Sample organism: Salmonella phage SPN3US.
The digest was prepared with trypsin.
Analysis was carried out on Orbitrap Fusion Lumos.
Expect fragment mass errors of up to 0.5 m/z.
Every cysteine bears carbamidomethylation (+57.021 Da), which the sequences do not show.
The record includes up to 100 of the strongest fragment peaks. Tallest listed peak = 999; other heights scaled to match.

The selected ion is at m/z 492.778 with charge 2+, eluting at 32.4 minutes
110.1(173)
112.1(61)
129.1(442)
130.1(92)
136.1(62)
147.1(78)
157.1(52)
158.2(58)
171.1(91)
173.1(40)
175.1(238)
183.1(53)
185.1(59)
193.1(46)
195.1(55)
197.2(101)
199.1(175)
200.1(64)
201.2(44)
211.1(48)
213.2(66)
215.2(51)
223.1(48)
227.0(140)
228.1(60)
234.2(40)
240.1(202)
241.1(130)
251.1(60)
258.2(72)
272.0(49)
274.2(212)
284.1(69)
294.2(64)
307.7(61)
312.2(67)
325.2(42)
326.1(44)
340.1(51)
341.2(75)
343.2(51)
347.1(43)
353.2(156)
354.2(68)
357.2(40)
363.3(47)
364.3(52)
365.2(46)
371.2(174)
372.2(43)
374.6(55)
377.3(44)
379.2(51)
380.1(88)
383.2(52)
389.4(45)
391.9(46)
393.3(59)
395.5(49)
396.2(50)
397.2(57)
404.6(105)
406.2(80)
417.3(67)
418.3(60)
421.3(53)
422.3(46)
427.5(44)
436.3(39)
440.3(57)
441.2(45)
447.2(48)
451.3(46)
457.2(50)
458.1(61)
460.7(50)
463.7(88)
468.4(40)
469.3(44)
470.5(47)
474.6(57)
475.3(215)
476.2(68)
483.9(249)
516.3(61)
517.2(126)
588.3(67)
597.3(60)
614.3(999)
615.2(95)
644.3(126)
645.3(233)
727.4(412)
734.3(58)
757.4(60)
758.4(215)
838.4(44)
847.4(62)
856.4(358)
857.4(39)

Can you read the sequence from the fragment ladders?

The 2+ precursor at m/z 492.778 corresponds to a neutral mass of 983.541 Da.

Start at 19.018 (water plus a proton) and follow the y series from the C-terminus:
y1 175.1: +156.1 = R
y2 274.2: +99.1 = V
y4 517.2: +243.0 = a gap (could be D + K/Q, or E + N, or G + W, or R + S, in either order)
y5 614.3: +97.1 = P
y6 727.4: +113.1 = L/I
y7 856.4: +129.0 = E
MH+ minus the last y ion: 128.1 = K/Q

In the b series, reading runs from the N-terminus and begins at a proton (1.007):
b2 258.2: +257.2 = a gap (could be A + W, or C(+57.02) + P, or E + K/Q, or R + T, in either order)
b3 371.2: +113.0 = L/I

Combined: (K/Q)ELP<243.0>VR. These steps give only the mass of each gap. Read L as L or I.

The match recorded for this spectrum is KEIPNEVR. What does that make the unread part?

243.0 = NE (calculated 243.086)
Total: 983.540 Da calculated, 983.541 Da from the precursor.

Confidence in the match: 99%
Ions assigned:
ion	m/z
y1-H2O	157.1
y1	175.1
b2-H2O	240.1
b2	258.2
y2	274.2
a3	343.2
b3-H2O	353.2
b3	371.2
b3 13C	372.2
precursor-H2O 2+	483.9
y4	517.2
y5	614.3
y5 13C	615.2
y6	727.4
y7-H2O	838.4
y7	856.4
y7 13C	857.4